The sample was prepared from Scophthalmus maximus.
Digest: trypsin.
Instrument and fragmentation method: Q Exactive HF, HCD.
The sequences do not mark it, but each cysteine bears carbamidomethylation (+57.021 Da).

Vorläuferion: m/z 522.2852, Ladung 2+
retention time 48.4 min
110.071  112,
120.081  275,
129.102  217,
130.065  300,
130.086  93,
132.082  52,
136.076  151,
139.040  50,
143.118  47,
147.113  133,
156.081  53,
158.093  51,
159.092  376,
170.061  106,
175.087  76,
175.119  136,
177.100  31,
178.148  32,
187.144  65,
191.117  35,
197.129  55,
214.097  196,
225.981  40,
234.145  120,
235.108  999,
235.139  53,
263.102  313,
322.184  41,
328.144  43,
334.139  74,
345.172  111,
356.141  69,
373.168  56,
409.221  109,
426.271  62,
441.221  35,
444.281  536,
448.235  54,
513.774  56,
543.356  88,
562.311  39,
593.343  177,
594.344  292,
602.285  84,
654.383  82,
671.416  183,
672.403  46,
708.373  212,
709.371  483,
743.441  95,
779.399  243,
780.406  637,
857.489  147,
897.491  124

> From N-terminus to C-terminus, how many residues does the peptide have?
It contains 8 residues.

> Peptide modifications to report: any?
Modifications to report: none.

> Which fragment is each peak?
- 147.11: y1 +K
- 234.15: y2 +S
- 444.28: y4 +PL
- 543.36: y5 +V
- 671.42: y6 +Q
- 857.49: y7 +W
- 373.17: b2 +WW
- 129.10: y1-H2O
- 130.09: y1-NH3
- 426.27: y4-H2O
- 654.38: y6-NH3
- 345.17: a2
- 513.77: precursor-NH3(2+)
- 159.09: imm. W

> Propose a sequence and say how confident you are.
WWQVPLSK (prob. 99%)
Probably mixed in: DFADAISFR [z=2] - y1 175.12, b2 263.10, b3 334.14, y3 409.22, y5 593.34, y6 708.37